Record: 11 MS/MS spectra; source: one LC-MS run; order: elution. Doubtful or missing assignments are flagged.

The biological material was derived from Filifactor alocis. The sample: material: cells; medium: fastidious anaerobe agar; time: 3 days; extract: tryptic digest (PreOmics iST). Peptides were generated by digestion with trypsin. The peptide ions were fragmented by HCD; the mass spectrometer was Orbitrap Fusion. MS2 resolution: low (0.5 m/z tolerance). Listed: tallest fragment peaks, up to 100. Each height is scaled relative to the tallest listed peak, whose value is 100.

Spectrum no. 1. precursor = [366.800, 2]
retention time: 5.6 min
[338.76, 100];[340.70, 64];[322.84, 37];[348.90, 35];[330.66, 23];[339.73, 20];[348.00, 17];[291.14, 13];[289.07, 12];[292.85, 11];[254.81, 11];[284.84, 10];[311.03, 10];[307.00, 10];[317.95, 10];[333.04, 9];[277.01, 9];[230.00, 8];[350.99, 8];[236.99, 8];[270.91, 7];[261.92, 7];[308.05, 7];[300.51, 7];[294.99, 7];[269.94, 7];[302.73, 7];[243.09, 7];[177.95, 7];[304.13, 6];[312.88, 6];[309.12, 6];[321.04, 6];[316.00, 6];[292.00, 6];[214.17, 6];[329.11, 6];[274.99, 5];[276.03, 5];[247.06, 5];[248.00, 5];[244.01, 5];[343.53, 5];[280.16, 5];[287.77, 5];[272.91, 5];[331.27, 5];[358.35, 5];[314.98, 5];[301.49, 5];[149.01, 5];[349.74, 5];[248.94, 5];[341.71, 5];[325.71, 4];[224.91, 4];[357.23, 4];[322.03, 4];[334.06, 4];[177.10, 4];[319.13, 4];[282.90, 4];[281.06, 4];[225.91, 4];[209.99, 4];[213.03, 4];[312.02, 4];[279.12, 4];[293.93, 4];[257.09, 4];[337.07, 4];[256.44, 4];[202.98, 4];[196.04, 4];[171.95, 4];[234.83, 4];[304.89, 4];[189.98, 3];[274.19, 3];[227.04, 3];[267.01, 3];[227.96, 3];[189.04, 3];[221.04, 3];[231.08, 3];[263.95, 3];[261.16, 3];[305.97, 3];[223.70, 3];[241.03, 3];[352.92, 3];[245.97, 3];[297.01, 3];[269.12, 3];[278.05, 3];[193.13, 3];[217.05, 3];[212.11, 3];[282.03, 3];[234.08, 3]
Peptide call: no confident match

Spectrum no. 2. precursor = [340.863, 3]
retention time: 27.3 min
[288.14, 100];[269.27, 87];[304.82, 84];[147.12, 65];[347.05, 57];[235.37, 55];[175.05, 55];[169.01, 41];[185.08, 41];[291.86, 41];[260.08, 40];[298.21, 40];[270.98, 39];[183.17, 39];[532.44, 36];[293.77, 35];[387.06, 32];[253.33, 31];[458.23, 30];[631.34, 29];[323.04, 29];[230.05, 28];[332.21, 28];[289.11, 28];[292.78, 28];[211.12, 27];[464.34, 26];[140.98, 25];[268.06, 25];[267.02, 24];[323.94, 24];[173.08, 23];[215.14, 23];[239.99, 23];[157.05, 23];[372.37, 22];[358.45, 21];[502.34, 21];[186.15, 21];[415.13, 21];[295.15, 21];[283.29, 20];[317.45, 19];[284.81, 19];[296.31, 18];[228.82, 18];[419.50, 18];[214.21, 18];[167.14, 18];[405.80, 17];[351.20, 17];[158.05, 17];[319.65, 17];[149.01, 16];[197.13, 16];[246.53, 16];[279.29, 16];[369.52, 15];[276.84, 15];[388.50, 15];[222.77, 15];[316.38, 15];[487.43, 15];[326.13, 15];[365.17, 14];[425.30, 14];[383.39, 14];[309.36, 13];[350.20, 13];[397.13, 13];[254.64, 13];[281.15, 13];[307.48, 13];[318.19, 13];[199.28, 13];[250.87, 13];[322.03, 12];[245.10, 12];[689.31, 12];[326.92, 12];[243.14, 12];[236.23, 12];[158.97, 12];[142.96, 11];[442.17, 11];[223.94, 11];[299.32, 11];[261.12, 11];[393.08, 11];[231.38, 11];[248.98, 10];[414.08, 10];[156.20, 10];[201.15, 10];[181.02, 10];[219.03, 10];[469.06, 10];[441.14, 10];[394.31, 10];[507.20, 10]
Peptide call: unidentified

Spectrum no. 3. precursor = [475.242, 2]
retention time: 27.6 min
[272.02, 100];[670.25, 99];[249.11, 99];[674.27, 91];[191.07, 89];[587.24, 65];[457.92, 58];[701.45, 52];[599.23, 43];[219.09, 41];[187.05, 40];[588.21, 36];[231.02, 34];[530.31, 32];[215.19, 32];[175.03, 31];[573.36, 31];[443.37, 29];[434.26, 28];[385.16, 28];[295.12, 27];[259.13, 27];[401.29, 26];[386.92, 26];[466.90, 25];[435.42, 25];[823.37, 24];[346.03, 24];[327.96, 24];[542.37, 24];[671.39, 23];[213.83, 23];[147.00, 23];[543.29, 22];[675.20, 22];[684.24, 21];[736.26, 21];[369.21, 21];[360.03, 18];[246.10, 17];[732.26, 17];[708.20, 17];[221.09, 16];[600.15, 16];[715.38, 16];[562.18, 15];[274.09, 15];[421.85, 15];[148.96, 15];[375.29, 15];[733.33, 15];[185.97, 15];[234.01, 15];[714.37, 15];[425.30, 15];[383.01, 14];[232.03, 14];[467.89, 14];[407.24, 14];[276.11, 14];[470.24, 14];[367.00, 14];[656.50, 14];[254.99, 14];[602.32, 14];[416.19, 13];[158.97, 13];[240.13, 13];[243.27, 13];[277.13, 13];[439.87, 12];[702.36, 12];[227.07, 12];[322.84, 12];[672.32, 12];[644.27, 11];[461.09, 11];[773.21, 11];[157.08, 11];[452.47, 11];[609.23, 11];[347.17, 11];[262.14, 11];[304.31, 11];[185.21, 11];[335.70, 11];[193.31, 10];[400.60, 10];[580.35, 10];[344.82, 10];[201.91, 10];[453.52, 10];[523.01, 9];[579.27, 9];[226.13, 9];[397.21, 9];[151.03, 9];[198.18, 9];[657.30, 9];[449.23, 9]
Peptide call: TM[Oxidation]QGEVIR, low
Peak identities: {"175.03": "y1+", "221.09": "a2+", "231.02": "b2-H2O+", "249.11": "b2+", "434.26": "b4+", "573.36": "y5+", "644.27": "b6-H2O+", "701.45": "y6+", "702.36": "y6+ M+1"}

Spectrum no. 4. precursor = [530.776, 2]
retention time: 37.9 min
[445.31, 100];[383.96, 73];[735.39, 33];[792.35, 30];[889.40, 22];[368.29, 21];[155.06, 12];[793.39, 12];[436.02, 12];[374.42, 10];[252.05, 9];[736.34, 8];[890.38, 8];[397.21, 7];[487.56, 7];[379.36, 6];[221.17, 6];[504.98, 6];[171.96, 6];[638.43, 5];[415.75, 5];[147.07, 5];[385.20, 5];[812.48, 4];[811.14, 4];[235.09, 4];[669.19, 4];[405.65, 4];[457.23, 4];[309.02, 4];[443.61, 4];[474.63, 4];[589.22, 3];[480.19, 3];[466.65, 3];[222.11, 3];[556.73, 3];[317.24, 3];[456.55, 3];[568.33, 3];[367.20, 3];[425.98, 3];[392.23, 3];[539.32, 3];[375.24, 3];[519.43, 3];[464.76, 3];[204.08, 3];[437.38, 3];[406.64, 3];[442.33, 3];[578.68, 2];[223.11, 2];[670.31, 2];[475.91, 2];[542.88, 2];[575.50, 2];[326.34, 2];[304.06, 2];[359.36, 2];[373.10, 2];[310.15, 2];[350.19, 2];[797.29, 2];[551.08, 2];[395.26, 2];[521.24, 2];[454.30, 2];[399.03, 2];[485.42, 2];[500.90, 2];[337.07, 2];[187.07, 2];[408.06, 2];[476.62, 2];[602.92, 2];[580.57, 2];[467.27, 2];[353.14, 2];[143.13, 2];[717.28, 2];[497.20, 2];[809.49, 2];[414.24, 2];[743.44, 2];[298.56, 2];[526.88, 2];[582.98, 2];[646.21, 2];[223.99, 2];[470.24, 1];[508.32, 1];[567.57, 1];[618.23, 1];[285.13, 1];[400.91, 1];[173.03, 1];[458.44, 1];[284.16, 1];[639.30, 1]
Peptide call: GNPGPSAIGYK, high
Molecular formula: C47H73N13O15; Monoisotopic mass: 1059.5349 Da; Bonds covered: 7 of 10
Peak identities: {"147.07": "y1+", "155.06": "b2-NH3+", "171.96": "b2+", "252.05": "b3-NH3+", "309.02": "b4-NH3+", "310.15": "y2+", "367.20": "y3+", "368.29": "y7++", "445.31": "y9++", "480.19": "y4+", "735.39": "y7+", "736.34": "y7+ M+1", "792.35": "y8+", "793.39": "y8+ M+1", "889.40": "y9+", "890.38": "y9+ M+1"}

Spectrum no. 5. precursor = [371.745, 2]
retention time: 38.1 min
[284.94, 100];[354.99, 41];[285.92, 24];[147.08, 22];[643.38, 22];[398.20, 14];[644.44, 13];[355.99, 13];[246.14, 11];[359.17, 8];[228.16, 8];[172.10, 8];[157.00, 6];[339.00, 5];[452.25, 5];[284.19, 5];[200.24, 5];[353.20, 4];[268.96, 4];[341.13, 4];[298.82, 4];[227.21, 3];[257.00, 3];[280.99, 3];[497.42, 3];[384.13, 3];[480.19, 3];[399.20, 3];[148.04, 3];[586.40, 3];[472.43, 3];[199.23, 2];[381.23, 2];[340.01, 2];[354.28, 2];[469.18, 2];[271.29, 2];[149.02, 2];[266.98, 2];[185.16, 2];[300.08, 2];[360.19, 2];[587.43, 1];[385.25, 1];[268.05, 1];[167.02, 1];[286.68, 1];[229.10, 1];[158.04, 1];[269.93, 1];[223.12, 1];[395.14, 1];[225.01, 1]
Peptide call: VGNILVK, fairly high
Molecular formula: C34H63N9O9; Monoisotopic mass: 741.4749 Da; Bonds covered: 6 of 6
Peak identities: {"147.08": "y1+", "157.00": "b2+", "228.16": "y2-H2O+", "246.14": "y2+", "341.13": "y3-H2O+", "359.17": "y3+", "360.19": "y3+ M+1", "384.13": "b4+", "472.43": "y4+", "480.19": "b5-NH3+", "497.42": "b5+", "586.40": "y5+", "643.38": "y6+"}

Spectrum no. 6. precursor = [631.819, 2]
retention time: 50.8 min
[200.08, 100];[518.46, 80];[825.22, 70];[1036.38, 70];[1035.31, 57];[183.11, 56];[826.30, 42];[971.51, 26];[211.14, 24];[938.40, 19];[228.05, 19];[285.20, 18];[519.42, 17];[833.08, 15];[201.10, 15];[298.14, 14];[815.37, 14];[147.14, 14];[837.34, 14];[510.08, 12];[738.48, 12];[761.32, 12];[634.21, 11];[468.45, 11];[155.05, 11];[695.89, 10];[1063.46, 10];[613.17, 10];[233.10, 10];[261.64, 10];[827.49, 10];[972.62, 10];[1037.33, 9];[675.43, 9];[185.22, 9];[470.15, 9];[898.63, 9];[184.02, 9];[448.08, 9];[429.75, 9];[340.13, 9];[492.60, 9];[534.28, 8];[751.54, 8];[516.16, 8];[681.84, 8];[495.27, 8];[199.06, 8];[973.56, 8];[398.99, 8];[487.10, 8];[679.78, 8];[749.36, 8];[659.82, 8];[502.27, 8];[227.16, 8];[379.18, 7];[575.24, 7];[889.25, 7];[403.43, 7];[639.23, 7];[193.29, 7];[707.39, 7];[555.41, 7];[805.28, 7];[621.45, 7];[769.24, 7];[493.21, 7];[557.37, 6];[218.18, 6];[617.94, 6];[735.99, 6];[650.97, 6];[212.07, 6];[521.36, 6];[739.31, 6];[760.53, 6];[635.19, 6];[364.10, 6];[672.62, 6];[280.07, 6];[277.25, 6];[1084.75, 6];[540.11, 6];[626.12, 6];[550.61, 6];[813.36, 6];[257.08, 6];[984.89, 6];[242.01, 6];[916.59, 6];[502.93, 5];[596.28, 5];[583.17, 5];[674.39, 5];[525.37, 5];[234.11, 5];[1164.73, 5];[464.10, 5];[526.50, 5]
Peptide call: NLPISVESM[Oxidation]EK, fairly high
Molecular formula: C53H91N13O20S; Monoisotopic mass: 1261.6224 Da; Bonds covered: 7 of 10
Peak identities: {"147.14": "y1+", "200.08": "a2+", "211.14": "b2-NH3+", "228.05": "b2+", "493.21": "y4-NH3+", "510.08": "y4+", "518.46": "y9++", "525.37": "b5+", "639.23": "y5+", "738.48": "y6+", "739.31": "y6+ M+1", "825.22": "y7+", "826.30": "y7+ M+1", "938.40": "y8+", "1035.31": "y9+"}

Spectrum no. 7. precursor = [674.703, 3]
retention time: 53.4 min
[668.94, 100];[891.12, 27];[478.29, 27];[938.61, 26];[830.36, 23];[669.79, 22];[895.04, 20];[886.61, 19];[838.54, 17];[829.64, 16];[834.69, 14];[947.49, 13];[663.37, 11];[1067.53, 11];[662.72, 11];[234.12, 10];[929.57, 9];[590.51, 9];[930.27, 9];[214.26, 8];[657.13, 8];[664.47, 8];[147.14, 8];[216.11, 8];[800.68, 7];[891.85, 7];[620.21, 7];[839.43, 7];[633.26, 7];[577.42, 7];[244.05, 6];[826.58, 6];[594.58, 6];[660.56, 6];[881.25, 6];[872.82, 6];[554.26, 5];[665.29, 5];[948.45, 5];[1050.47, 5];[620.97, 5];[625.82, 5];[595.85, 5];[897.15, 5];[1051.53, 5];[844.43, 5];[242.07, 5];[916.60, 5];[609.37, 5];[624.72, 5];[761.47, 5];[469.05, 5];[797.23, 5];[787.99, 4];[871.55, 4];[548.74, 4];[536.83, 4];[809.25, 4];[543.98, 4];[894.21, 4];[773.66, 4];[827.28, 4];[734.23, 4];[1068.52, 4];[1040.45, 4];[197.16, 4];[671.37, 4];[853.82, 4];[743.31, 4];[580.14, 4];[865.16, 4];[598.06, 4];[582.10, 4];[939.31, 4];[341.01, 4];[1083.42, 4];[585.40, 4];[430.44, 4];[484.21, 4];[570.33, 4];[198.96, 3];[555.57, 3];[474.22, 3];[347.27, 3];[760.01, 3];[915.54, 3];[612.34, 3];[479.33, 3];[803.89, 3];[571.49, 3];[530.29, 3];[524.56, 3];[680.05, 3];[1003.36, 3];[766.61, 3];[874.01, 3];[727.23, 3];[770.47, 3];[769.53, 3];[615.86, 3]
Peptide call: QLLQELGREPRPEEISK, fairly high
Molecular formula: C87H148N26O29; Monoisotopic mass: 2021.0906 Da; Bonds covered: 8 of 16
Peak identities: {"147.14": "y1+", "234.12": "y2+", "242.07": "b2+", "347.27": "y3+", "478.29": "y8++", "612.34": "b5+", "668.94": "prec-H2O+++", "829.64": "b14-H2O++", "834.69": "y14++", "838.54": "b14++", "891.12": "y15++", "895.04": "b15++", "929.57": "b16-H2O++", "938.61": "b8+ or b16++", "947.49": "y16++", "1067.53": "b9+", "1068.52": "b9+ M+1"}

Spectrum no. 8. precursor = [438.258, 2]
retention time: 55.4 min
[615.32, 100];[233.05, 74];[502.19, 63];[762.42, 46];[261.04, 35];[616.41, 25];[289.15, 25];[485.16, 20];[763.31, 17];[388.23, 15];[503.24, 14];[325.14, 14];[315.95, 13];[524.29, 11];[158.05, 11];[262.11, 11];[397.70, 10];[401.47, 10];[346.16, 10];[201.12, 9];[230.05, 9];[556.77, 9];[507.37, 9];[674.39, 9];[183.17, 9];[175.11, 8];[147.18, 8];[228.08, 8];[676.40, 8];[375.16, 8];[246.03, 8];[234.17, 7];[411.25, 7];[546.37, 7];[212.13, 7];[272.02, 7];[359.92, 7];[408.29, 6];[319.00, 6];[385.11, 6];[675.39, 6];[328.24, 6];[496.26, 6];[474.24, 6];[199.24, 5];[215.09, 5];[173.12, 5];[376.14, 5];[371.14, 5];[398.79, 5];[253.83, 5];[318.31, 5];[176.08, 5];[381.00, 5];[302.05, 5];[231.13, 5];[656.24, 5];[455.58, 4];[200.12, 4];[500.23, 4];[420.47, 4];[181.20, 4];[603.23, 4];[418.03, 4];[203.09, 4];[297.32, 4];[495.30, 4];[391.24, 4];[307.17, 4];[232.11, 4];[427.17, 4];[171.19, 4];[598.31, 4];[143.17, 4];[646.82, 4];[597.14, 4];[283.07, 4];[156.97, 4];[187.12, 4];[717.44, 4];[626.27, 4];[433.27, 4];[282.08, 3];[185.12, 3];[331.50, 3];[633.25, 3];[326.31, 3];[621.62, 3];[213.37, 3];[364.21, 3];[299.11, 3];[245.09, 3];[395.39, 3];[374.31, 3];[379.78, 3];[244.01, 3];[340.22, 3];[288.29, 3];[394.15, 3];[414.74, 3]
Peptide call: IFINVGGR, high
Molecular formula: C40H66N12O10; Monoisotopic mass: 874.5025 Da; Bonds covered: 6 of 7
Peak identities: {"158.05": "y1-NH3+", "175.11": "y1+", "215.09": "y2-NH3+", "233.05": "a2+", "261.04": "b2+", "289.15": "y3+", "346.16": "a3+", "371.14": "y4-NH3+", "374.31": "b3+", "388.23": "y4+", "502.19": "y5+", "503.24": "y5+ M+1", "598.31": "y6-NH3+", "615.32": "y6+", "616.41": "y6+ M+1", "762.42": "y7+", "763.31": "y7+ M+1"}

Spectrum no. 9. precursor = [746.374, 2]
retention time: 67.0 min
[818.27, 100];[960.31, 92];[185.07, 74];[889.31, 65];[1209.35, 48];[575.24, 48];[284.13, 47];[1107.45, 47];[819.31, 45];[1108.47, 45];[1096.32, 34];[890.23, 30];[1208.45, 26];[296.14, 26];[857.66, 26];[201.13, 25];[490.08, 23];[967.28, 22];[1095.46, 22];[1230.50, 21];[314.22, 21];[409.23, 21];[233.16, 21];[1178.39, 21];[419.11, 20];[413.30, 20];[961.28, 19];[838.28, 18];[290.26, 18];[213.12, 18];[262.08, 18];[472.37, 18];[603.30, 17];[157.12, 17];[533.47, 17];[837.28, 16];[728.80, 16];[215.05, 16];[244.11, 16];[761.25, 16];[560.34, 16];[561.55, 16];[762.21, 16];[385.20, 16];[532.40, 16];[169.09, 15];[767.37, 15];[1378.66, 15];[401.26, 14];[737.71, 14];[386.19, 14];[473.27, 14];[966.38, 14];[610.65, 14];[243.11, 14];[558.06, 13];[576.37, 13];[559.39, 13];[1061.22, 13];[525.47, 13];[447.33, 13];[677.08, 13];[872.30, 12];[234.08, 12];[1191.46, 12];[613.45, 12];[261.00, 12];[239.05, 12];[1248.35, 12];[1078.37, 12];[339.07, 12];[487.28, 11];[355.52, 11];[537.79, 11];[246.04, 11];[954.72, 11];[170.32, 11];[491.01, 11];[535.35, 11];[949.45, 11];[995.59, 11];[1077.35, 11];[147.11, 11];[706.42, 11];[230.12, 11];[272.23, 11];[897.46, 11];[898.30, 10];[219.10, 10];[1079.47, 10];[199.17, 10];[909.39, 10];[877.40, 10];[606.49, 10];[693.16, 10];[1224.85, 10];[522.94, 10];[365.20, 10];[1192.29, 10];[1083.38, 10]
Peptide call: unknown

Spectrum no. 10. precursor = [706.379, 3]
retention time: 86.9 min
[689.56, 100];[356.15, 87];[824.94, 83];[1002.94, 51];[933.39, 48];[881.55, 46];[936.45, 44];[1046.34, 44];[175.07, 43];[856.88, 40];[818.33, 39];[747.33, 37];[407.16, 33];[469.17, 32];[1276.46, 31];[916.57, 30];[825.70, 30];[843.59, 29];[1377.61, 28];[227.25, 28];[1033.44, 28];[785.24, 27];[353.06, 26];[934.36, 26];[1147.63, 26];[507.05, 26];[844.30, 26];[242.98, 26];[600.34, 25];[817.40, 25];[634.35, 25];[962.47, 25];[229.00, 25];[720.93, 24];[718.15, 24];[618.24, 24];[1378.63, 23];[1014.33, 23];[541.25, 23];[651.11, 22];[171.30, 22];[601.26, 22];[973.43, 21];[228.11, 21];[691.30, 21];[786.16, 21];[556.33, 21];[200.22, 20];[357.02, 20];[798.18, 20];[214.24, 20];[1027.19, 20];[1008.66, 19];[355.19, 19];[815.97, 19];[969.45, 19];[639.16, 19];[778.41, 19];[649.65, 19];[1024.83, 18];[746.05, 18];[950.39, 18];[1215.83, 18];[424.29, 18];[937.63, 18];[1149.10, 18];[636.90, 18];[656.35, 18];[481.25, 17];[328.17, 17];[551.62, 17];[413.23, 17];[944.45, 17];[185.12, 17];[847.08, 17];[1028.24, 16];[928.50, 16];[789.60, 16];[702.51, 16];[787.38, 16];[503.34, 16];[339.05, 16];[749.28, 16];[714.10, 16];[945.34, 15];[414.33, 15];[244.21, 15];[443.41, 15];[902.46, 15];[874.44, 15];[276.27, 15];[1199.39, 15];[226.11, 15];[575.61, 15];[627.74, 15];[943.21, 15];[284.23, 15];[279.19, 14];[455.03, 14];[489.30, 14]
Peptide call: LNQIGTITETLDAIEMAKR, high
Molecular formula: C90H157N25O31S; Monoisotopic mass: 2116.1198 Da; Bonds covered: 13 of 18
Peak identities: {"175.07": "y1+", "328.17": "a3+", "339.05": "b3-NH3+", "356.15": "b3+", "357.02": "b3+ M+1", "469.17": "b4+", "634.35": "y5+", "689.56": "y12++", "746.05": "y13++", "747.33": "y6+", "818.33": "y7+", "824.94": "y15++", "881.55": "y16++", "933.39": "y8+", "934.36": "y8+ M+1", "936.45": "y17-H2O++", "1002.94": "y18++", "1046.34": "y9+", "1147.63": "y10+", "1276.46": "y11+", "1377.61": "y12+", "1378.63": "y12+ M+1"}

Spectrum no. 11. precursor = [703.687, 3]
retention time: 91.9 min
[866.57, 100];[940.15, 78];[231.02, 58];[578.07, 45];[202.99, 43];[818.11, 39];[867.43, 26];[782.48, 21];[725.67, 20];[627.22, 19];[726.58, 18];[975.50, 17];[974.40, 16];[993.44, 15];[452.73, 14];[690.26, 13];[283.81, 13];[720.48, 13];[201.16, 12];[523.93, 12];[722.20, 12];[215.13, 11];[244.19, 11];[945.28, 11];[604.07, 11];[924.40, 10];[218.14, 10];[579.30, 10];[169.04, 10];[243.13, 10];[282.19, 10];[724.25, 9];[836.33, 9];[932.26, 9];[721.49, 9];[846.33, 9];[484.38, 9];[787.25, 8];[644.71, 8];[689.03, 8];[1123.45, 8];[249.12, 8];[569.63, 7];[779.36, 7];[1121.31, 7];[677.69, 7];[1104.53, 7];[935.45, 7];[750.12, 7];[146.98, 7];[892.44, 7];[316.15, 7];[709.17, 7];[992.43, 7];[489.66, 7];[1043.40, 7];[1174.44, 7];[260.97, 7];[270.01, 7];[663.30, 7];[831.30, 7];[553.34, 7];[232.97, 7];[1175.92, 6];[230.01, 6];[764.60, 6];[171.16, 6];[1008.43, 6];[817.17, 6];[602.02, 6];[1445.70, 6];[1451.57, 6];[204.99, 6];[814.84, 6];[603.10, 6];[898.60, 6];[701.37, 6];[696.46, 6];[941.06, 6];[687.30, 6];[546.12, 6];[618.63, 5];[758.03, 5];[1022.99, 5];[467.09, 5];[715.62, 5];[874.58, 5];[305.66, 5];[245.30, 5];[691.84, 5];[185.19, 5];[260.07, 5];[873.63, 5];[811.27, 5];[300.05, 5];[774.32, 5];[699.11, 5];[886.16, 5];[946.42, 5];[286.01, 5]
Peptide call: TEFPAIAEELYARAEEAAK, high
Molecular formula: C94H145N23O32; Monoisotopic mass: 2108.0426 Da; Bonds covered: 11 of 18
Peak identities: {"146.98": "y1+", "201.16": "y2-NH3+", "202.99": "a2+", "218.14": "y2+", "231.02": "b2+", "484.38": "y13+++", "546.12": "b5+", "578.07": "y16+++", "627.22": "y17+++", "690.26": "y12++", "725.67": "y13++", "774.32": "y7+", "818.11": "y15++", "846.33": "b15++", "866.57": "y16++", "940.15": "y17++", "1008.43": "y9+"}